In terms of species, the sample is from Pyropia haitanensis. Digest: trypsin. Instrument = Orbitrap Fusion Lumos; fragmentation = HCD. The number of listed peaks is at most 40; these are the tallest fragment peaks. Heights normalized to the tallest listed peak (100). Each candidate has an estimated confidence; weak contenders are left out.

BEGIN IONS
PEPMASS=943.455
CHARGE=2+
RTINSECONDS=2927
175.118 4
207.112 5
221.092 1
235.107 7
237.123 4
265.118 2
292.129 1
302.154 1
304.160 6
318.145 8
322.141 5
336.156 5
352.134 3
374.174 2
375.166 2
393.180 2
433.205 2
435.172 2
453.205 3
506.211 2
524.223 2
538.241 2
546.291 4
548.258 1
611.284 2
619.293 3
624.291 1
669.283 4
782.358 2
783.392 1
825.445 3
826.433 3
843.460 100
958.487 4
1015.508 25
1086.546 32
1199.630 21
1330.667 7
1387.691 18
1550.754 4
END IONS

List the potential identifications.
* YATYGMLAGDPSILEER: 0.99

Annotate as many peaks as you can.
175.118 [y1 +R], 304.160 [y2 +E], 433.205 [y3 +E], 546.291 [y4 +L], 843.460 [y7 +PSI], 958.487 [y8 +D], 1015.508 [y9 +G], 1086.546 [y10 +A], 1199.630 [y11 +L], 1330.667 [y12 +M], 1387.691 [y13 +G], 1550.754 [y14 +Y], 235.107 [b2 +YA], 336.156 [b3 +T], 825.445 [y7-H2O], 826.433 [y7-NH3], 318.145 [b3-H2O], 782.358 [b7-H2O], 207.112 [a2], 221.092 [internal YG], 237.123 [internal TY-CO], 265.118 [internal TY], 302.154 [internal GML], 322.141 [internal TYG], 352.134 [internal YGM], 393.180 [internal ATYG]